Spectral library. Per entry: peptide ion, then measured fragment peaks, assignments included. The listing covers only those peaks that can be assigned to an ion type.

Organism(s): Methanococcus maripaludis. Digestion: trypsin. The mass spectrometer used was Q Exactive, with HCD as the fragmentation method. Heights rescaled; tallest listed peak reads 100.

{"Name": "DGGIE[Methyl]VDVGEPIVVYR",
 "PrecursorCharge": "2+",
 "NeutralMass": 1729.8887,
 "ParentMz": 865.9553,
 "mz": [1388.747, 1245.687, 1146.618, 1031.591, 932.522, 875.504, 746.458, 585.289, 536.321, 486.221, 458.226, 437.252, 397.209, 343.162, 338.183, 315.167, 284.125, 230.078, 213.160, 185.165, 175.120],
 "intensity": [32, 53, 100, 46, 95, 12, 66, 7, 8, 23, 14, 14, 10, 28, 14, 32, 9, 41, 9, 11, 31],
 "ann": ["y12", "y11", "y10", "y9", "y8", "y7", "y6", "b6", "y4", "b5", "a5", "y3", "int(GEPI)", "b4", "y2", "a4", "int(GEP)", "b3", "int(IV)", "int(IV-CO)", "y1"]}
Reliability: 0.90

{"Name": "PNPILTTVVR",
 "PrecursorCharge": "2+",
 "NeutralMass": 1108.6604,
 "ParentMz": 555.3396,
 "mz": [1012.618, 898.574, 801.520, 688.437, 575.353, 474.305, 449.791, 422.240, 405.214, 394.246, 325.188, 324.229, 309.156, 292.130, 212.104, 211.145, 195.077, 184.109, 183.150, 175.119, 86.097],
 "intensity": [6, 100, 15, 62, 33, 11, 15, 3, 4, 3, 3, 5, 6, 3, 77, 19, 8, 25, 31, 22, 26],
 "ann": ["y9", "y8", "y7", "y6", "y5", "y4", "y8^2", "b4", "b4-NH3", "a4", "int(NPI)", "int(PIL)", "b3", "b3-NH3", "b2", "int(PI)", "b2-NH3", "a2", "int(PI-CO)", "y1", "immonium L/I"]}
Reliability: 0.99

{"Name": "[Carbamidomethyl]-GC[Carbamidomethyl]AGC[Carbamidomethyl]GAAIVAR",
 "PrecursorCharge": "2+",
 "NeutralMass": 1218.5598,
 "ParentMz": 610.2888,
 "mz": [945.495, 874.458, 817.437, 657.406, 600.383, 529.347, 458.309, 346.119, 345.225, 289.096, 275.081, 247.086, 246.157, 175.119, 133.043, 87.056, 86.097],
 "intensity": [94, 100, 33, 56, 10, 23, 12, 9, 22, 6, 27, 17, 16, 35, 10, 21, 18],
 "ann": ["y10", "y9", "y8", "y7", "y6", "y5", "y4", "b3", "y3", "int(C[Carbamidomethyl]AG)", "b2", "a2", "y2", "y1", "immonium C(cam)", "a1", "immonium L/I"]}
Reliability: 0.85